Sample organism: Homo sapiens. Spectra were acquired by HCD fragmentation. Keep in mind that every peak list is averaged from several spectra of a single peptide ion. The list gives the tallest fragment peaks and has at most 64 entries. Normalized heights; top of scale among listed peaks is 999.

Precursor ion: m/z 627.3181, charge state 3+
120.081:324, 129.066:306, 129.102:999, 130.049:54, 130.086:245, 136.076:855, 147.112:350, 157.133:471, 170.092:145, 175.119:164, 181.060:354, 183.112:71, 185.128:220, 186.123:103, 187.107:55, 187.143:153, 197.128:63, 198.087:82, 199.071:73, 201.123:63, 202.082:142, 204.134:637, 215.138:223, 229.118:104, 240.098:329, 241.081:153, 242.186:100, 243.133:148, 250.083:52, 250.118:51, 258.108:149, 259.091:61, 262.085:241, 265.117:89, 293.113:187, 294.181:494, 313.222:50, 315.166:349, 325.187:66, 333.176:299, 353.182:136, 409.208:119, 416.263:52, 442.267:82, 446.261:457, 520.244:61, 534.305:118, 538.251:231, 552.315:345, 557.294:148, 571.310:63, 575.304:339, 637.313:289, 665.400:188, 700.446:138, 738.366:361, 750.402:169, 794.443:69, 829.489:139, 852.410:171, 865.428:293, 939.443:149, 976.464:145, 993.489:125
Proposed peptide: DKVRALEESNYELEGK (secure)
Modifications: none
Calculated monoisotopic mass: 1878.9323 Da
Share of listed intensity explained: 42%
Cleavages seen: 8 of 15
Source protein: Keratin, type I cytoskeletal 10 (KRT10, P13645)
Protein positions: 162-177
Species: Homo sapiens
Fragment annotation:
147.11 y1
204.13 y2
333.18 y3
446.26 y4
575.30 y5
738.37 y6
852.41 y7
939.44 y8
129.10 y1-H2O
130.09 y1-NH3
186.12 y2-H2O
187.11 y2-NH3
315.17 y3-H2O
557.29 y5-H2O
325.19 b3-H2O
520.24 internal NYEL
136.08 imm(Y)